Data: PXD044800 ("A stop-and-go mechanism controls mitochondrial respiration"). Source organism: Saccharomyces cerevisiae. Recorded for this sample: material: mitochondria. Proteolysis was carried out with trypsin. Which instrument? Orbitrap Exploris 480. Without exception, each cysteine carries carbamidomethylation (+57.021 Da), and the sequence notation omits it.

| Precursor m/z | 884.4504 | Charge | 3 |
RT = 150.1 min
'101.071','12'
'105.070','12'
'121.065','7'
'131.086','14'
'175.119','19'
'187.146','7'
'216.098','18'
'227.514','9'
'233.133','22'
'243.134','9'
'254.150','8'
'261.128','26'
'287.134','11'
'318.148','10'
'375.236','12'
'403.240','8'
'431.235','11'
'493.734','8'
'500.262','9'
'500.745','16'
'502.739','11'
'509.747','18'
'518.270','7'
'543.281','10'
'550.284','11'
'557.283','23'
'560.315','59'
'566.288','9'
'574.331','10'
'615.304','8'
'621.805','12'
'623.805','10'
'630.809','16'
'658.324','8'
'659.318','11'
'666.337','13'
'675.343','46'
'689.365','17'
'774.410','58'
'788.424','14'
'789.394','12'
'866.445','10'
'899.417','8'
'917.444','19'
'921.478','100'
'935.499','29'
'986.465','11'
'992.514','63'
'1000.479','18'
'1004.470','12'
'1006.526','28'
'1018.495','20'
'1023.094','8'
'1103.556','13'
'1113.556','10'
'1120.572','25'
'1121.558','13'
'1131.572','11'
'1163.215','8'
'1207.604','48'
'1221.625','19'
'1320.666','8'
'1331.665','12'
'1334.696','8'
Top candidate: M[Oxidation]LGLSQE[Methyl]QTIEALSQAFVDGQSLR (confidence 0.85); alternatively other (confidence 0.15)
Mods: oxidation on M1 and methylation on E7; Calculated monoisotopic mass: 2650.3272 Da; Precursor mass error: +0.8 ppm; Matched intensity: 64%; Backbone bonds with an ion: 18 of 23; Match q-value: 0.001; Neutral mass: 2650.329 Da; Residues the ladder does not order: M1-L2, Q6-E7, E11-A12, G20-Q21, S22-L23
Fragment matches: 175.119 = y1 | 375.236 = y3 | 560.315 = y5 | 675.343 = y6 | 774.410 = y7 | 921.478 = y8 | 992.514 = y9 | 1120.572 = y10 | 1207.604 = y11 | 261.128 = b2 | 318.148 = b3 | 431.235 = b4 | 518.270 = b5 | 789.394 = b7 | 917.444 = b8 | 1018.495 = b9 | 1131.572 = b10 | 1331.665 = b12 | 543.281 = y5-NH3 | 658.324 = y6-NH3 | 1103.556 = y10-NH3 | 254.150 = b3-CH4SO | 500.262 = b5-H2O | 899.417 = b8-H2O | 1000.479 = b9-H2O | 1113.556 = b10-H2O | 233.133 = a2 | 403.240 = a4 | 216.098 = SQ internal | 243.134 = IE internal | 287.134 = SQA internal | 101.071 = immonium Q